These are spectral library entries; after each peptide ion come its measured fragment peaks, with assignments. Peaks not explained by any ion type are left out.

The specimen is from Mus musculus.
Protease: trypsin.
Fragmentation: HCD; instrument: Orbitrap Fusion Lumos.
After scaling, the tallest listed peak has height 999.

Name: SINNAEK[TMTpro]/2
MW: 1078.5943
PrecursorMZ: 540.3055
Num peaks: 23
158.0925 32 int(NA-CO)
173.1286 808 a(2)
186.0874 37 int(NA)
201.0984 66 int(NN-CO)
201.1235 240 b(2)
228.1344 38 int(IN)
229.0933 299 int(NN)
300.1304 161 int(NNA)
305.2148 107 tag ion
315.1666 90 b(3)
412.1834 68 b(4)-NH3
429.2100 39 b(4)
451.3203 999 y(1)
483.2198 44 b(5)-NH3
500.2469 91 b(5)
562.3530 246 y(2)-H2O
580.3631 931 y(2)
633.3893 44 y(3)-H2O
651.4006 513 y(3)
748.4178 63 y(4)-NH3
765.4427 212 y(4)
862.4604 138 y(5)-NH3
879.4861 106 y(5)
Reliability: 0.98

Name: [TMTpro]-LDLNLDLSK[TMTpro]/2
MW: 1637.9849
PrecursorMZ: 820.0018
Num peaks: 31
305.2151 389 tag ion
343.1619 47 int(DLN)
390.3040 213 a(1)
418.2995 456 b(1)
451.3209 469 y(1)
456.2464 44 int(DLNL)
533.3265 992 b(2)
538.3533 546 y(2)
618.4131 52 a(3)
646.4113 315 b(3)
651.4374 682 y(3)
732.4601 60 a(4)
760.4539 548 b(4)
766.4647 390 y(4)
810.9938 101 prec-H2O++
811.4880 142 prec-NH3++
845.5446 100 a(5)
873.5389 276 b(5)
879.5487 235 y(5)
970.5568 36 b(6)-H2O
971.5341 60 b(6)-NH3
976.5712 56 y(6)-NH3
988.5660 999 b(6)
993.5919 248 y(6)
1101.6505 325 b(7)
1106.6764 323 y(7)
1160.6887 32 a(8)
1170.6711 54 b(8)-H2O
1188.6819 144 b(8)
1204.6779 33 y(8)-NH3
1221.7048 252 y(8)
Reliability: 0.99

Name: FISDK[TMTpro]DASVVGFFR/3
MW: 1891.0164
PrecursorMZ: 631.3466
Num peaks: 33
120.0808 999 F immonium
175.1190 155 y(1)
203.0666 39 int(SD)
233.1649 983 a(2)
261.1598 182 b(2)
305.1610 115 y(2)-NH3
305.2147 145 tag ion
322.1874 32 y(2)
452.2307 32 y(3)-NH3
469.2560 32 y(3)
509.2494 59 y(4)-NH3
526.2775 221 y(4)
548.3364 121 int(DK[TMTpro])
608.3206 38 y(5)-NH3
619.3691 37 int(K[TMTpro]DA)
625.3463 360 y(5)
635.3690 233 int(SDK[TMTpro])
663.3634 86 int(DK[TMTpro]D)
715.4108 107 y(10)++
715.9122 146 y(10)++ M+1
724.4141 214 y(6)
750.3993 308 int(SDK[TMTpro]D)
772.9236 72 y(11)++
773.4247 85 y(11)++ M+1
793.4358 36 y(7)-H2O
807.4358 50 y(12)-H2O++
807.9342 67 y(12)-NH3++
811.4469 572 y(7)
816.4404 503 y(12)++
816.9414 628 y(12)++ M+1
864.4813 37 y(8)-H2O
882.4839 331 y(8)
997.5115 224 y(9)
Reliability: 0.99